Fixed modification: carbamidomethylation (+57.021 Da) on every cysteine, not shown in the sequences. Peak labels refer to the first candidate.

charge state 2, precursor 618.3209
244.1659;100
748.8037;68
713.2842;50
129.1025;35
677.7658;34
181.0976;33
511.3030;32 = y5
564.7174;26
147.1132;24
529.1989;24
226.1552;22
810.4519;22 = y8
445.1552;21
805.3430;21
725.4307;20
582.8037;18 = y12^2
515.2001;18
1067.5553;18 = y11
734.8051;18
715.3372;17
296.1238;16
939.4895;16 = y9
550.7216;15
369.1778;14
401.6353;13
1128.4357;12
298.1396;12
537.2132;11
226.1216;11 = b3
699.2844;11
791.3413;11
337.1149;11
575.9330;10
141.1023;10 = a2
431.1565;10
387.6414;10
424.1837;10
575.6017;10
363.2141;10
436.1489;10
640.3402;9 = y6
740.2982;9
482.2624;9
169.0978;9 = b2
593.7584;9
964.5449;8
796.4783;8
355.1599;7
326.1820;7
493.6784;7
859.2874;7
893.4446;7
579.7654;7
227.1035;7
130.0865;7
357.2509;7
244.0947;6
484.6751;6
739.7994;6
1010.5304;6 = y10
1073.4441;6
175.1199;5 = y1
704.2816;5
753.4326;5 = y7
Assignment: APGAEGLEPPAAR, confident
Formula: C53H86N16O18
Monoisotopic mass: 1234.6306 Da
Error: -2.7 ppm
Matched intensity: 16%
Protein match: Cyclic GMP-AMP synthase (CGAS, Q8N884)
Position in protein: 99-111
Taxon: Homo sapiens
Neutral mass: 1234.627 Da
Order not shown by the fragments: P9-A12

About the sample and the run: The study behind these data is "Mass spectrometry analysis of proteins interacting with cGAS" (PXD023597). Species: Homo sapiens. The sample: strain: HEK293A; material: cell lysate immunoprecipitate; extract: S-protein agarose pull-down, SDS-PAGE gel slices, trypsin digest. The digestion used trypsin. Peptides were fragmented with HCD and the spectra were recorded on LTQ Orbitrap Elite.